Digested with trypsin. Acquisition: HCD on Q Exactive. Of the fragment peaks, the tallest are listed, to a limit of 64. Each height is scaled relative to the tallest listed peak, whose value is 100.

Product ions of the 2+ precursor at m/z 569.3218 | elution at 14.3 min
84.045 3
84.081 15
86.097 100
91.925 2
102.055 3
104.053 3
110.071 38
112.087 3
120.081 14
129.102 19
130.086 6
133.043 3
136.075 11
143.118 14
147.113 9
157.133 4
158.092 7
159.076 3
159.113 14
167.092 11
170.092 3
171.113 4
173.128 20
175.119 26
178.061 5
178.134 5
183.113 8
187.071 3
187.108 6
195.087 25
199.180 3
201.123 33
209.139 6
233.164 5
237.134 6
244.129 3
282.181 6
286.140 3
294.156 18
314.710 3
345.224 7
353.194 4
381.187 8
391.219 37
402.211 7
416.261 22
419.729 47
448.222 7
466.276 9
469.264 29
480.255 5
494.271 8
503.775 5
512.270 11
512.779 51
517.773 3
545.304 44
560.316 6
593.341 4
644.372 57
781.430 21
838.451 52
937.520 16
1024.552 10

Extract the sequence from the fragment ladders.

Precursor m/z 569.3218, charge 2+, neutral mass 1136.629 Da.

y ions read from the C-terminal end; the starting point is water plus a proton (19.018):
y1 175.119: +156.101 = R
y3 345.224: +170.105 = perhaps A + V, or G + L/I (order unknown)
y4 416.261: +71.037 = A
y5 545.304: +129.043 = E
y6 644.372: +99.068 = V
y7 781.430: +137.058 = H
y8 838.451: +57.021 = G
y9 937.520: +99.069 = V
y10 1024.552: +87.032 = S
Last y ion to MH+: 113.08 = L/I

b ladder as read from the N-terminus, with a proton (1.007) as the base:
b2 201.123: +200.116 = perhaps L/I + S, or T + V (order unknown)
b? 494.271: +293.148 = perhaps H + R (order unknown)
b? 593.341: +99.070 = V

Putting the steps together: LSVGHVEA[170.105]R. This is not a full sequence. Leu and Ile weigh the same, so both are written L.

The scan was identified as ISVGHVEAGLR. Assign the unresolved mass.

- GL: calculated 170.106, observed 170.105
The peptide's calculated mass is 1136.630 Da.

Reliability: very high
Peak assignments: {"175.119": "y1", "345.224": "y3", "416.261": "y4", "545.304": "y5", "644.372": "y6", "781.430": "y7", "391.219": "y7 2+", "838.451": "y8", "419.729": "y8 2+", "937.520": "y9", "469.264": "y9 2+", "1024.552": "y10", "512.779": "y10 2+", "201.123": "b2", "494.271": "b5", "593.341": "b6", "158.092": "y1-NH3", "503.775": "y10-H2O 2+", "183.113": "b2-H2O", "282.181": "b3-H2O", "173.128": "a2", "466.276": "a5", "560.316": "parent-H2O 2+", "143.118": "int. GL-CO", "159.113": "int. SV-CO", "167.092": "int. GH-CO", "171.113": "int. GL", "187.108": "int. SV", "195.087": "int. GH", "209.139": "int. HV-CO", "237.134": "int. HV", "244.129": "int. SVG", "294.156": "int. VGH", "381.187": "int. SVGH", "84.045": "Imm-E-H2O", "86.097": "Imm-L/I", "102.055": "Imm-E", "110.071": "Imm-H", "112.087": "Imm-R-NH3"}